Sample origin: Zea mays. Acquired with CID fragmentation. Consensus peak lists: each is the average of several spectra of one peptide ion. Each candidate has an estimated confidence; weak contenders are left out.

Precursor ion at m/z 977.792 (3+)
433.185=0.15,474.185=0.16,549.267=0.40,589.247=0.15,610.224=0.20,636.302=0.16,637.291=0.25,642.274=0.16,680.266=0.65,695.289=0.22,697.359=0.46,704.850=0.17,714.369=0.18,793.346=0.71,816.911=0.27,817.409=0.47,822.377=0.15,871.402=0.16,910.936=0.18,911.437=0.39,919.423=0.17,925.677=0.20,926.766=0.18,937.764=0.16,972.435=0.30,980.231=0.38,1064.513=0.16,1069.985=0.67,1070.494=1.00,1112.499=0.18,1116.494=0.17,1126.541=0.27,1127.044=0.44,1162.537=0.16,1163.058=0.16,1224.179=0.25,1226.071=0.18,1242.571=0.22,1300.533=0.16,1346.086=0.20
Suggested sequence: GVYEC[Carbamidomethyl]AIGNFGMPQYGGTMHGVVVYPK (60%)
Peak identities: [(816.911, "y15^2+"), (910.936, "y17^2+ +GM"), (1126.541, "y21^2+"), (871.402, "y24^3+ +EC[Carbamidomethyl]A"), (680.266, "b6"), (793.346, "b7 +I"), (433.185, "internal-FGMP"), (817.409, "y15^2+ iso1"), (1127.044, "y21^2+ iso1")]